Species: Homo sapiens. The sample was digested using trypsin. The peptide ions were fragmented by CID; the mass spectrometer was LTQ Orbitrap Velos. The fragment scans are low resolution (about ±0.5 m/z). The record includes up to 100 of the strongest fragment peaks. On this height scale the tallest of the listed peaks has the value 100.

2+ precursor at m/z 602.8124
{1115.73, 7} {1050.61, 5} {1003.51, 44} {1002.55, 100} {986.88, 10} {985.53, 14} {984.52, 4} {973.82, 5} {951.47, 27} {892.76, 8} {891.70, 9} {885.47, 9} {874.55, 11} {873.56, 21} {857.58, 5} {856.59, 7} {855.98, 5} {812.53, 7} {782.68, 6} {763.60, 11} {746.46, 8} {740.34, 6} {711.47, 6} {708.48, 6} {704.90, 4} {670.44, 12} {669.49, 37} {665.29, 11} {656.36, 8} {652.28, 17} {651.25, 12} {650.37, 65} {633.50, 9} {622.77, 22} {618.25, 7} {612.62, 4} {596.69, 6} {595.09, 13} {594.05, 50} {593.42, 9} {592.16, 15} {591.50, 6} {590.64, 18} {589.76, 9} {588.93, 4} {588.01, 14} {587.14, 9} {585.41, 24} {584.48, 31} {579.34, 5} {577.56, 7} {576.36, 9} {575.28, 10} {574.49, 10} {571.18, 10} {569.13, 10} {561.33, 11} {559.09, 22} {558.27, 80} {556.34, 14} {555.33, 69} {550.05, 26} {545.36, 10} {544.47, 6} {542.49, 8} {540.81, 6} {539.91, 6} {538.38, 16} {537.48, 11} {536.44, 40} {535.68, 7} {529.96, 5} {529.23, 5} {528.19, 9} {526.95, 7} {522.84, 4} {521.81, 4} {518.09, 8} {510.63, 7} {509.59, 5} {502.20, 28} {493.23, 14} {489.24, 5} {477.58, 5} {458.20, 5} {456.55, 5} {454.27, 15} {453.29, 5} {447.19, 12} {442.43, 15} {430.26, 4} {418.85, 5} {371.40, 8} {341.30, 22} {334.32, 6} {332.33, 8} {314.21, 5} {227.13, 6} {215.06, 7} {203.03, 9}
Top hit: ALEQLNGFELA - firm
PTMs: none; Share of listed intensity explained: 42%; Backbone bonds with an ion: 6 of 10; Measured neutral mass: 1203.610 Da; Stretches of unproven order: A1-E3, G7-F8, L10-A11
Marked peaks: y3 = 332.33; b4 = 442.43; y5 = 536.44; y5 M+1 = 537.48; b5-NH3 = 538.38; b5 = 555.33; b5 M+1 = 556.34; precursor-H2O^2 = 594.05; y6 = 650.37; y6 M+1 = 651.25; b6 = 669.49; b6 M+1 = 670.44; b7-H2O = 708.48; y7-NH3 = 746.46; y7 = 763.60; b8-NH3 = 856.59; b8-NH3 M+1 = 857.58; b8 = 873.56; y8 = 891.70; b9-H2O = 984.52; b9-NH3 = 985.53; b9 = 1002.55; b9 M+1 = 1003.51